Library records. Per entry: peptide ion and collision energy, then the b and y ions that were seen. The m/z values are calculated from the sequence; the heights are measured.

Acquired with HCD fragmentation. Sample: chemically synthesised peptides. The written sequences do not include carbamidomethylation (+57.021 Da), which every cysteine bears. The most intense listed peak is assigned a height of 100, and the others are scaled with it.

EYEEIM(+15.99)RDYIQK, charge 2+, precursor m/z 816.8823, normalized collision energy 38
* 147.113 -> 100 <y1>
* 275.171 -> 58 <y2>
* 293.113 -> 77 <b2>
* 388.255 -> 26 <y3>
* 422.156 -> 35 <b3>
* 551.198 -> 30 <b4>
* 551.319 -> 26 <y4>
* 606.308 -> 7 <y9^2+>
* 666.346 -> 7 <y5>
* 822.447 -> 21 <y6>
* 969.482 -> 9 <y7>
* 1082.446 -> 44 <b8>
* 1211.609 -> 5 <y9>
* 1245.509 -> 30 <b9>
* 1358.593 -> 19 <b10>

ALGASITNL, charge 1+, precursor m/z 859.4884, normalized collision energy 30
* 185.128 -> 37 <b2>
* 242.150 -> 59 <b3>
* 246.145 -> 49 <y2>
* 313.187 -> 72 <b4>
* 347.193 -> 52 <y3>
* 400.219 -> 100 <b5>
* 513.303 -> 25 <b6>
* 614.351 -> 28 <b7>

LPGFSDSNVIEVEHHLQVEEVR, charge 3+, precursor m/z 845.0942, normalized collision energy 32
* 175.119 -> 20 <y1>
* 211.144 -> 20 <b2>
* 268.166 -> 9 <b3>
* 274.187 -> 46 <y2>
* 505.275 -> 23 <y8^2+>
* 532.273 -> 7 <y4>
* 573.804 -> 29 <y9^2+>
* 631.341 -> 9 <y5>
* 638.326 -> 7 <y10^2+>
* 687.860 -> 23 <y11^2+>
* 752.381 -> 18 <y12^2+>
* 759.400 -> 32 <y6>
* 808.923 -> 45 <y13^2+>
* 831.400 -> 9 <b15^2+>
* 858.457 -> 29 <y14^2+>
* 872.484 -> 52 <y7>
* 915.479 -> 20 <y15^2+>
* 917.436 -> 11 <b9>
* 958.995 -> 50 <y16^2+>
* 1009.543 -> 52 <y8>
* 1016.508 -> 27 <y17^2+>
* 1060.024 -> 73 <y18^2+>
* 1066.026 -> 7 <b19^2+>
* 1133.559 -> 25 <y19^2+>
* 1146.601 -> 30 <y9>
* 1162.069 -> 100 <y20^2+>
* 1210.596 -> 27 <y21^2+>
* 1258.631 -> 9 <b12>
* 1275.644 -> 21 <y10>
* 1374.712 -> 20 <y11>
* 1503.755 -> 11 <y12>

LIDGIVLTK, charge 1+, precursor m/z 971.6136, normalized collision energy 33
* 147.113 -> 11 <y1>
* 227.175 -> 14 <b2>
* 248.160 -> 29 <y2>
* 342.202 -> 11 <b3>
* 361.245 -> 41 <y3>
* 399.224 -> 100 <b4>
* 460.313 -> 53 <y4>
* 512.308 -> 52 <b5>
* 573.397 -> 4 <y5>
* 611.376 -> 50 <b6>
* 630.419 -> 29 <y6>
* 724.460 -> 8 <b7>
* 745.445 -> 15 <y7>
* 825.508 -> 4 <b8>

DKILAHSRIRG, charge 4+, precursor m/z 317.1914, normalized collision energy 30
* 242.477 -> 17 <y6^3+>
* 244.129 -> 17 <b2>
* 294.682 -> 32 <y5^2+>
* 303.851 -> 4 <y8^3+>
* 345.224 -> 4 <y3>
* 357.213 -> 22 <b3>
* 363.212 -> 63 <y6^2+>
* 398.730 -> 100 <y7^2+>
* 455.272 -> 93 <y8^2+>
* 470.297 -> 6 <b4>
* 511.815 -> 13 <y9^2+>
* 588.358 -> 3 <y5>

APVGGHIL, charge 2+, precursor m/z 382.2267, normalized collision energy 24
* 132.102 -> 1 <y1>
* 169.097 -> 17 <b2>
* 245.186 -> 3 <y2>
* 260.137 -> 1 <b6^2+>
* 268.166 -> 4 <b3>
* 298.182 -> 3 <y6^2+>
* 316.679 -> 3 <b7^2+>
* 346.708 -> 100 <y7^2+>
* 439.266 -> 2 <y4>
* 496.288 -> 24 <y5>
* 519.267 -> 10 <b6>
* 595.356 -> 30 <y6>
* 632.352 -> 2 <b7>
* 692.409 -> 5 <y7>

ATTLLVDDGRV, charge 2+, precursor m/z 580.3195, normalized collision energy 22
* 173.092 -> 9 <b2>
* 274.140 -> 9 <b3>
* 331.209 -> 7 <y3>
* 387.224 -> 34 <b4>
* 443.753 -> 4 <y8^2+>
* 446.236 -> 10 <y4>
* 494.277 -> 23 <y9^2+>
* 500.308 -> 33 <b5>
* 521.780 -> 11 <b10^2+>
* 544.801 -> 3 <y10^2+>
* 561.263 -> 58 <y5>
* 599.376 -> 14 <b6>
* 660.331 -> 100 <y6>
* 714.403 -> 2 <b7>
* 773.415 -> 64 <y7>
* 829.430 -> 1 <b8>
* 886.499 -> 14 <y8>
* 987.547 -> 12 <y9>